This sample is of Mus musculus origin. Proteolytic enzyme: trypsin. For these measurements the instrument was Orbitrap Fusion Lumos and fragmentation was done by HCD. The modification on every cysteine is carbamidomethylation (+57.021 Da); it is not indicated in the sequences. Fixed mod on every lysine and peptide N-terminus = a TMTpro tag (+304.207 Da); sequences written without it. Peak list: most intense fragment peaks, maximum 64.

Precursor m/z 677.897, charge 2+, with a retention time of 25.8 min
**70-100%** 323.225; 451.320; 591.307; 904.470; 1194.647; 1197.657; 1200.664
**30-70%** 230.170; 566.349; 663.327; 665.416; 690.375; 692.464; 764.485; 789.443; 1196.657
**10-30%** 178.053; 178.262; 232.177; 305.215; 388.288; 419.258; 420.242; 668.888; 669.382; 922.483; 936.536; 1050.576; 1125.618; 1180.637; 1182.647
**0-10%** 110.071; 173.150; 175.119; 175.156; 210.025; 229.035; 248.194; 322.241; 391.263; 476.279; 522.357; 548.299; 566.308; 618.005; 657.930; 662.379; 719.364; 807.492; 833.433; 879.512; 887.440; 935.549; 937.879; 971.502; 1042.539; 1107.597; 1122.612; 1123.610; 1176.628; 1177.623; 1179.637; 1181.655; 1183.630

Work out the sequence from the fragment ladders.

Since the precursor at m/z 677.897 has charge 2+, its neutral mass is 1353.779 Da.

y ladder as read from the C-terminus, with water plus a proton (19.018) as the base:
y1 451.320: +432.302 = K(+304.21)
y2 566.349: +115.029 = D
y3 665.416: +99.067 = V
y4 764.485: +99.069 = V
y5 879.512: +115.027 = D
y6 936.536: +57.024 = G
Remaining mass between the last y ion and MH+: 418.25 = N with the terminal +304.21

The b ladder begins at 1.007 (a proton) and is read from the N-terminus:
b1 419.258: +418.251 = N with the terminal +304.21
b2 476.279: +57.021 = G
b3 591.307: +115.028 = D
b4 690.375: +99.068 = V
b5 789.443: +99.068 = V
b6 904.470: +115.027 = D
Gap from the last b ion to MH+ - H2O: 432.31 = K(+304.21)

matched_peptide = NGDVVDK; calculated_mass = 1353.775 Da.

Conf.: high
Labelled peaks:
305.215	intact tag
391.263	a1
419.258	b1
451.320	y1
476.279	b2
566.349	y2
591.307	b3
662.379	a4
665.416	y3
668.888	p-18(2+)
669.382	p-17(2+)
690.375	b4
764.485	y4
789.443	b5
879.512	y5
887.440	b6-17
904.470	b6
936.536	y6